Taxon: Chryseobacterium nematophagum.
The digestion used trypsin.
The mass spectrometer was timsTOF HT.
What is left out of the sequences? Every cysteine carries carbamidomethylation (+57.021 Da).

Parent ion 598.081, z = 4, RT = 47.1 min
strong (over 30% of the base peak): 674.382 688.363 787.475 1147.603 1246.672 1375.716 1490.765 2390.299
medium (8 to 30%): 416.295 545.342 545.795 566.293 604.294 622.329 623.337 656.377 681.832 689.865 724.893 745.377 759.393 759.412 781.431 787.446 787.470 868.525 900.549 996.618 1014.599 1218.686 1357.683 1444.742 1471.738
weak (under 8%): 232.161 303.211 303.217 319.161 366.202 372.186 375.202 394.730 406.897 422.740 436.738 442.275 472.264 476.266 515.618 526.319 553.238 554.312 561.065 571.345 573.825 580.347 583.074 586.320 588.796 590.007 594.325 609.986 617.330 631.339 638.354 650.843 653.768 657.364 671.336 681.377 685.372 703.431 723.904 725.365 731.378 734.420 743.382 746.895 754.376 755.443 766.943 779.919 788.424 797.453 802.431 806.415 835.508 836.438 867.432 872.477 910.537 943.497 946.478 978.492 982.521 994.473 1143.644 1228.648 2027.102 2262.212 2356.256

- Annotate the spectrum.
  303.211 y2; 416.295 y3; 545.342 y4; 674.382 y5; 787.470 y6; 900.549 y7; 1014.599 y8; 1143.644 y9; 723.904 y12(2+); 759.412 y13(2+); 590.007 y15(3+); 372.186 b4; 622.329 b6; 759.393 b7; 872.477 b8; 436.738 b8(2+); 943.497 b9; 472.264 b9(2+); 545.795 b10(2+); 1147.603 b11; 1246.672 b12; 1375.716 b13; 688.363 b13(2+); 745.377 b14(2+); 656.377 y5-H2O; 657.364 y5-NH3; 442.275 y7-NH3(2+); 1228.648 b12-H2O; 1357.683 b13-H2O; 1471.738 b14-H2O; 978.492 b18-H2O(2+); 375.202 int(AFGV)

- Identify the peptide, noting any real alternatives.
  KGEGIHHLAFGVENILEEIKR
How sure: 0.99

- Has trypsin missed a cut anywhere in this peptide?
  2, on the C-terminal side of K1 and K20.

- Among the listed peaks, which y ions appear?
  y2, y3, y4, y5, y6, y7, y8, y9, y12, y13 and y15.

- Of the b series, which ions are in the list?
  b4, b6, b7, b8, b9, b10, b11, b12, b13 and b14.

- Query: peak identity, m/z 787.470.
  mz=787.470; ion=y6; description=the last 6 residues (LEEIKR), charge 1+